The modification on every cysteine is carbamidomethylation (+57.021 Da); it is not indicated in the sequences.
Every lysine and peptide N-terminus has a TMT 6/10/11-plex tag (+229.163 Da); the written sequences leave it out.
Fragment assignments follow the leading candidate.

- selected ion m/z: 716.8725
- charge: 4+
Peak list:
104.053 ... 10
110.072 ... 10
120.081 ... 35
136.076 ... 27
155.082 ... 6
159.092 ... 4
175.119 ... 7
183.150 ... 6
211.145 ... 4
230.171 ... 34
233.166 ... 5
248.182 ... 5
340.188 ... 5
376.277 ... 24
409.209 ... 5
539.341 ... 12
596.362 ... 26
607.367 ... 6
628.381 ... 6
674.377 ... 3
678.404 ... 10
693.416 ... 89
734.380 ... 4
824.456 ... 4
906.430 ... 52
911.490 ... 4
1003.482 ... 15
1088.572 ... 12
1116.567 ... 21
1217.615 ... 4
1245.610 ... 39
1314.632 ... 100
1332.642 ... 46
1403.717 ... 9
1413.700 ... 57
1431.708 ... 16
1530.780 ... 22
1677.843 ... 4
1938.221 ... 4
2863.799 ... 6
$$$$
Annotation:
- y1 +K, 376.28
- y2 +Y, 539.34
- y3 +G, 596.36
- y4 +P, 693.42
- y5 +M, 824.46
- y6 +S, 911.49
- b4, 734.38
- b6 +GD, 906.43
- b7 +P, 1003.48
- b8 +L, 1116.57
- b9 +E, 1245.61
- b10 +S, 1332.64
- b11 +V, 1431.71
- b12 +V, 1530.78
- b13 +F, 1677.84
- b10-H2O, 1314.63
- b11-H2O, 1413.70
- a8, 1088.57
- a9, 1217.62
- a11, 1403.72
- internal-PG, 155.08
- internal-PL-CO, 183.15
- internal-PL, 211.15
- internal-PLE, 340.19
- imm(M), 104.05
- imm(H), 110.07
- imm(F), 120.08
- imm(Y), 136.08
- whole tag, 230.17
First choice: HTHEGDPLESVVFIYSMPGYK [0.99]
PTMs: only the fixed ones
Elemental formula: C126[13C]8H200N28[15N]2O37S
Error: -0.4 ppm
Share of listed intensity explained: 92%
Bonds covered: 15 of 20

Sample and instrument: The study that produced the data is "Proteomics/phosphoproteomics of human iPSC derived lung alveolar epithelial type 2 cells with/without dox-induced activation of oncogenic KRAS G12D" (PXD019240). The sample analysed here came from Homo sapiens. The sample: strain: iPSC line with NKX2-1 GFP and SFTPC tdTomato reporters; material: iPSC-derived alveolar epithelial type 2 cells; genotype: doxycycline-inducible KRAS G12D in AAVS1; extract: whole proteome; tmt mix: doxycycline vs vehicle. Cleavage enzyme: trypsin. Note that the instrument was Q Exactive HF-X. Fragments with a clear isotope pattern were recalculated as singly charged ions.